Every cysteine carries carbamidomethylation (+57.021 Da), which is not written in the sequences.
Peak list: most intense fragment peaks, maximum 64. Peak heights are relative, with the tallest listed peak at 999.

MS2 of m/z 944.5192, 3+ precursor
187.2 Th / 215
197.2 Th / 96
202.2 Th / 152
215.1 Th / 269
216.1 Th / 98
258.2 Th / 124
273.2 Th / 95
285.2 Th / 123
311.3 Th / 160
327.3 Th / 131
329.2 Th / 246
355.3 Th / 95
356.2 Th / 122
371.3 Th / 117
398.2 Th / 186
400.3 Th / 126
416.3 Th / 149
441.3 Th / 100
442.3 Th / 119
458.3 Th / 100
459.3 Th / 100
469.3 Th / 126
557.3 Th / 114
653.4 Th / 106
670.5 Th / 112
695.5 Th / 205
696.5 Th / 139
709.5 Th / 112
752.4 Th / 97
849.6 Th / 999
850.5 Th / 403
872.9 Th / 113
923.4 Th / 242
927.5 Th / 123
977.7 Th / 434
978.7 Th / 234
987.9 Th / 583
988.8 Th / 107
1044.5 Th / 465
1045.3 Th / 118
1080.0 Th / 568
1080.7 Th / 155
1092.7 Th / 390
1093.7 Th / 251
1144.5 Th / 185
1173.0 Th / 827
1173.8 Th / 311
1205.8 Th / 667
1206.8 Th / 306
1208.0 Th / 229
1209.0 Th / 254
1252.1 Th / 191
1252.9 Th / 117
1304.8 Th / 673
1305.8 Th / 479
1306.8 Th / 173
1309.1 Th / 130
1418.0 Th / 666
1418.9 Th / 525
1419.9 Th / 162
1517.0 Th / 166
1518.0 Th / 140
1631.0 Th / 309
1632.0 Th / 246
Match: LTNSAGEAIETLN(deam)VIVLDKPGPPTGPVK
Est. probability: 80%
Runners-up: -
Fragment matches:
187.2 Th / 215 "a2"
197.2 Th / 96 "b2-H2O"
202.2 Th / 152 "unassigned"
215.1 Th / 269 "b2"
216.1 Th / 98 "unassigned"
258.2 Th / 124 "unassigned"
273.2 Th / 95 "unassigned"
285.2 Th / 123 "unassigned"
311.3 Th / 160 "b3-H2O"
327.3 Th / 131 "unassigned"
329.2 Th / 246 "b3"
355.3 Th / 95 "unassigned"
356.2 Th / 122 "unassigned"
371.3 Th / 117 "unassigned"
398.2 Th / 186 "b4-H2O"
400.3 Th / 126 "y4"
416.3 Th / 149 "b4"
441.3 Th / 100 "unassigned"
442.3 Th / 119 "unassigned"
458.3 Th / 100 "unassigned"
459.3 Th / 100 "a5"
469.3 Th / 126 "b5-H2O"
557.3 Th / 114 "unassigned"
653.4 Th / 106 "unassigned"
670.5 Th / 112 "unassigned"
695.5 Th / 205 "y7"
696.5 Th / 139 "unassigned"
709.5 Th / 112 "y14++"
752.4 Th / 97 "y8"
849.6 Th / 999 "y9"
850.5 Th / 403 "y9 iso1"
872.9 Th / 113 "unassigned"
923.4 Th / 242 "unassigned"
927.5 Th / 123 "unassigned"
977.7 Th / 434 "y10"
978.7 Th / 234 "y10 iso1"
987.9 Th / 583 "y19++"
988.8 Th / 107 "unassigned"
1044.5 Th / 465 "y20++"
1045.3 Th / 118 "unassigned"
1080.0 Th / 568 "y21++"
1080.7 Th / 155 "unassigned"
1092.7 Th / 390 "y11"
1093.7 Th / 251 "y11 iso1"
1144.5 Th / 185 "y22++"
1173.0 Th / 827 "y23++"
1173.8 Th / 311 "unassigned"
1205.8 Th / 667 "y12"
1206.8 Th / 306 "y12 iso1"
1208.0 Th / 229 "unassigned"
1209.0 Th / 254 "y24++"
1252.1 Th / 191 "y25++"
1252.9 Th / 117 "unassigned"
1304.8 Th / 673 "y13"
1305.8 Th / 479 "y13 iso1"
1306.8 Th / 173 "unassigned"
1309.1 Th / 130 "y26++"
1418.0 Th / 666 "y14"
1418.9 Th / 525 "y14 iso1"
1419.9 Th / 162 "unassigned"
1517.0 Th / 166 "y15"
1518.0 Th / 140 "y15 iso1"
1631.0 Th / 309 "unassigned"
1632.0 Th / 246 "unassigned"

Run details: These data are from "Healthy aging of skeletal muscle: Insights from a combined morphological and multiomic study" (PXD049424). The sample is from Homo sapiens. The digesting enzyme was trypsin. Note that the data were acquired on Orbitrap Fusion Lumos with HCD fragmentation. Fragment masses are of low resolution, good to about 0.5 m/z.